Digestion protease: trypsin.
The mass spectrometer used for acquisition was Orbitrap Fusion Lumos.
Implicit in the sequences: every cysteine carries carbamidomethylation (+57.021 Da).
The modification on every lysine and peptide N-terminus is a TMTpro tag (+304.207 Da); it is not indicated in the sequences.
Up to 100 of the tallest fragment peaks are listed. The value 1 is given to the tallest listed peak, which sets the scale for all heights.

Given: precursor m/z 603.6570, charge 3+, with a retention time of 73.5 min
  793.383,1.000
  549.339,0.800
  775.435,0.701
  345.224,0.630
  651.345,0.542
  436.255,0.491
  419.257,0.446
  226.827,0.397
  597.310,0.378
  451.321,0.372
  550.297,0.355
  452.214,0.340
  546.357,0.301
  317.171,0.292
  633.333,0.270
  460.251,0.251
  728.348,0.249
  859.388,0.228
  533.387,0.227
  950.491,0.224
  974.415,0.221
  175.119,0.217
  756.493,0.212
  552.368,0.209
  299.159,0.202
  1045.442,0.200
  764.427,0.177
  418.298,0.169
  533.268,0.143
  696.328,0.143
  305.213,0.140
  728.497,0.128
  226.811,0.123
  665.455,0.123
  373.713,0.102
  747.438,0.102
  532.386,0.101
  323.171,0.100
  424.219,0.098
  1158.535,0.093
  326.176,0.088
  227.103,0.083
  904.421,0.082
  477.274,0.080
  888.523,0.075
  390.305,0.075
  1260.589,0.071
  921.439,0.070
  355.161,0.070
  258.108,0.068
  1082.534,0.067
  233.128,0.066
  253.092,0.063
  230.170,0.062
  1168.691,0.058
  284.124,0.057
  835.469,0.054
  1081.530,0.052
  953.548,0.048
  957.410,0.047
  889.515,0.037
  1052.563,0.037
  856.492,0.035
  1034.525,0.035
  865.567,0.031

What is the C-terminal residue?
Arginine [R].

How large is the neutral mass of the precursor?
The value is 1807.949 Da, the product of (m/z − 1.00728) and 3.

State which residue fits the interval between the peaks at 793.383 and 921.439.
The difference is 128.056, which corresponds to glutamine (Q), residue mass 128.059.

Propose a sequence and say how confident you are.
1. MLPELQPYTQER (prob. 99%)

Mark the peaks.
[(175.119, "y1"), (533.268, "y4"), (696.328, "y5"), (793.383, "y6"), (921.439, "y7"), (1034.525, "y8"), (436.255, "b1"), (549.339, "b2"), (775.435, "b4"), (888.523, "b5"), (904.421, "y7-NH3"), (452.214, "y7-H2O²⁺"), (747.438, "a4"), (305.213, "intact tag")]
Likely interfering peptide: NMTLADMMHDGLR (3+, m/z 603.63): y3 345.224, y4 460.251, b2 550.297, y5 597.310, b3 651.345, y6 728.348, b4 764.427, b5 835.469, y7 859.388, b6 950.491, y8 974.415, b7 1081.530, y10 1158.535